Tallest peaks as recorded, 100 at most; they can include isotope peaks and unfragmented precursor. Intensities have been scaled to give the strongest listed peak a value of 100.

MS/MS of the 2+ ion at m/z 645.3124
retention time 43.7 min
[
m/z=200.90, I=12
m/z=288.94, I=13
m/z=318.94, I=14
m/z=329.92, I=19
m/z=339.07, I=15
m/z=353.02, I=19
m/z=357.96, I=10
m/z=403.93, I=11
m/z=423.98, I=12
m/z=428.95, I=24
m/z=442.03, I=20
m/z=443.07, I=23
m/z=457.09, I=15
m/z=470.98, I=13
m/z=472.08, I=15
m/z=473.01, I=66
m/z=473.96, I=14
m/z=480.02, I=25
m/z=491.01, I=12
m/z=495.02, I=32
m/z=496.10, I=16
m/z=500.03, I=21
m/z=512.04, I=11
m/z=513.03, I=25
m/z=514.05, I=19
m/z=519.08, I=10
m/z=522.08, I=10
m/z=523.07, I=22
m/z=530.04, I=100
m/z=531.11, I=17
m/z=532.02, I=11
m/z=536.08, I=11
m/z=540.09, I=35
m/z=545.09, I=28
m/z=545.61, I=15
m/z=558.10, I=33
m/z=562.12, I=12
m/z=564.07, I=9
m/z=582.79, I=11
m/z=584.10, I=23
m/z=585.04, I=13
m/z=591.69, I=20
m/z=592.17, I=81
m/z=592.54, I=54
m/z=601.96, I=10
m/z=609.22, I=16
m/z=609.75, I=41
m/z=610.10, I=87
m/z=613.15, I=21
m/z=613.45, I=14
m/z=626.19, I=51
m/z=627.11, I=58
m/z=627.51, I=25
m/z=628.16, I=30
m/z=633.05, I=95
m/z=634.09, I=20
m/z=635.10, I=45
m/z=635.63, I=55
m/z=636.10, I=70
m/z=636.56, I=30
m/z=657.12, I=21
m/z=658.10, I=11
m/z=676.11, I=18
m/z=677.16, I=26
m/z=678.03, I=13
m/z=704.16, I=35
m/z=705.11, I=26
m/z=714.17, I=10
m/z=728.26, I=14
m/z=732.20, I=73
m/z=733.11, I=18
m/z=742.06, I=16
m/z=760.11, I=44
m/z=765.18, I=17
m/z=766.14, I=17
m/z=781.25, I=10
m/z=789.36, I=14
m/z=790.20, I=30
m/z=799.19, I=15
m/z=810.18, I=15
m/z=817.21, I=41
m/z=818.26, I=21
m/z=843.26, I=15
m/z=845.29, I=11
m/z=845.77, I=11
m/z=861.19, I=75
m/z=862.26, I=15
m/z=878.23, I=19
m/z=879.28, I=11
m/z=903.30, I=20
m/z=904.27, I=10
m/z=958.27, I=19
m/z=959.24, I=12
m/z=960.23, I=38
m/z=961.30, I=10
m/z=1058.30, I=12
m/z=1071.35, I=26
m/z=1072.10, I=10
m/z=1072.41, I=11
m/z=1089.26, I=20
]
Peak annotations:
| m/z | ion |
|---|---|
| 530.04 | y6 |
| 633.05 | y7 |
| 861.19 | y9 |
| 732.20 | y8 |
| 636.10 | parent-H2O++ |
| 473.01 | y5 |
| 760.11 | b7 |
| 817.21 | b8 |
| 960.23 | y10 |
| 540.09 | b5-H2O |
| 558.10 | b5 |
| 545.09 | y11++ |
| 513.03 | y6-NH3 |
| 428.95 | b4 |
| 657.12 | b6 |
| 818.26 | b8 isotope |
| 634.09 | y7 isotope |
| 1089.26 | y11 |
| 329.92 | b3 |
| 733.11 | y8 isotope |
| 531.11 | y6 isotope |
| 862.26 | y9 isotope |
| 799.19 | b8-H2O |
| 473.96 | y5 isotope |
| 318.94 | y3 |
| 200.90 | b2 |
| 1058.30 | b11 |
| 512.04 | y6-H2O |
| 658.10 | b6 isotope |
| 714.17 | y8-H2O |
| 961.30 | y10 isotope |
Suggested sequence: SLEVEVCGPGSGR (confidence 99%)
Monoisotopic mass: 1288.6082 Da
Error: +1.6 ppm
Intensity explained: 40%
Protein: Small ribosomal subunit protein uS11 (rpsK, B5ZZ56)

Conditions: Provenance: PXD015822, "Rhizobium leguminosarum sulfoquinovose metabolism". The analysed material came from Rhizobium cf. leguminosarum. Sample details: material: whole cell lysate; treatment: sulfoquinovose. The enzyme used for digestion was trypsin. These are CID spectra acquired on LTQ Orbitrap Elite. Low-resolution MS/MS; allow 0.5 m/z on fragment masses.